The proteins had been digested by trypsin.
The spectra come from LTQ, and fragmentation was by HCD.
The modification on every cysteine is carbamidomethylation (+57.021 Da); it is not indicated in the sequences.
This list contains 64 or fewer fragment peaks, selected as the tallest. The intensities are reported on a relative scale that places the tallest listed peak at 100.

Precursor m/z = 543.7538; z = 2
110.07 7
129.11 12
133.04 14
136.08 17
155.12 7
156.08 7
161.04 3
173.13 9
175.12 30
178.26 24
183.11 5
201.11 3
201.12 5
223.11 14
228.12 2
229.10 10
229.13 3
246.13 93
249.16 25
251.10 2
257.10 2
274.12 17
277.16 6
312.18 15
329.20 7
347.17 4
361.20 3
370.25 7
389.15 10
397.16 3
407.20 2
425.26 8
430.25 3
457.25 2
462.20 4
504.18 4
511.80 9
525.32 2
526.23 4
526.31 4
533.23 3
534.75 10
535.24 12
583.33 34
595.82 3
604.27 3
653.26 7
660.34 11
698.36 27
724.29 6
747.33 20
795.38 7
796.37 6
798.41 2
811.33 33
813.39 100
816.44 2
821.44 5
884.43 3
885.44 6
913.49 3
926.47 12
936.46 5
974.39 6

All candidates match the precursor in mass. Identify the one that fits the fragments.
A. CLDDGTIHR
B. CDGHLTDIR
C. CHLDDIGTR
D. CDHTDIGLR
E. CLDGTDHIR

Candidate A. Totals of matched b and y ions: 12 for A, 2 for B, 3 for C, 2 for D and 8 for E.

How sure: firm
Peak assignments:
y7: 813.39
a2: 246.13
y5: 583.33
y1: 175.12
y6: 698.36
b2: 274.12
y2: 312.18
a1: 133.04
y8: 926.47
p-NH3++: 535.24
p-H2O++: 534.75
b3: 389.15
y3: 425.26
y7-H2O: 795.38
immonium H: 110.07
y7-NH3: 796.37
b4: 504.18
y4: 526.31
y7++: 407.20